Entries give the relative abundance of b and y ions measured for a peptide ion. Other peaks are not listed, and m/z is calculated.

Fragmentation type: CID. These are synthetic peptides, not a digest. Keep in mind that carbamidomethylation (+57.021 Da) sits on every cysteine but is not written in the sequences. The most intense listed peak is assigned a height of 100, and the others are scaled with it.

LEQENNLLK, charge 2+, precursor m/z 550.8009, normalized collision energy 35
243.134|35.0 [b2];244.166|3.0 [y4++];260.197|11.0 [y2];371.193|10.0 [b3];373.281|7.0 [y3];429.738|66.0 [y7++];487.324|9.0 [y4];494.259|12.0 [y8++];
500.235|9.0 [b4];601.367|19.0 [y5];614.278|3.0 [b5];728.321|2.0 [b6];730.409|35.0 [y6];841.405|17.0 [b7];858.468|100.0 [y7];954.489|12.0 [b8];
987.511|4.0 [y8]

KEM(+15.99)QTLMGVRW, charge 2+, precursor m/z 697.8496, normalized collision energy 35
258.145|5.0 [b2];361.198|50.0 [y2];405.180|10.0 [b3];431.734|10.0 [y7++];460.267|5.0 [y3];517.288|90.0 [y4];533.239|10.0 [b4];569.281|10.0 [y9++];
595.805|100.0 [b10++];634.286|20.0 [b5];648.329|95.0 [y5];761.413|45.0 [y6];862.460|55.0 [y7];878.411|25.0 [b7];935.432|5.0 [b8];990.519|30.0 [y8];
1034.501|25.0 [b9];1137.554|40.0 [y9];1266.597|35.0 [y10]

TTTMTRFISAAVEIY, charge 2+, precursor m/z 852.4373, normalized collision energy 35
295.165|5.0 [y2];424.208|6.0 [y3];523.276|7.0 [y4];555.784|1.0 [b10++];584.822|2.0 [y10++];591.303|12.0 [b11++];594.313|7.0 [y5];635.346|2.0 [y11++];
640.837|19.0 [b12++];665.350|3.0 [y6];692.340|4.0 [b6];705.358|100.0 [b13++];751.390|2.0 [y13++];752.383|32.0 [y7];761.900|80.0 [b14++];801.913|1.0 [y14++];
839.408|2.0 [b7];952.492|37.0 [b8];1012.535|2.0 [y9];1039.524|10.0 [b9];1110.561|31.0 [b10];1181.598|28.0 [b11];1280.667|34.0 [b12];1409.709|18.0 [b13]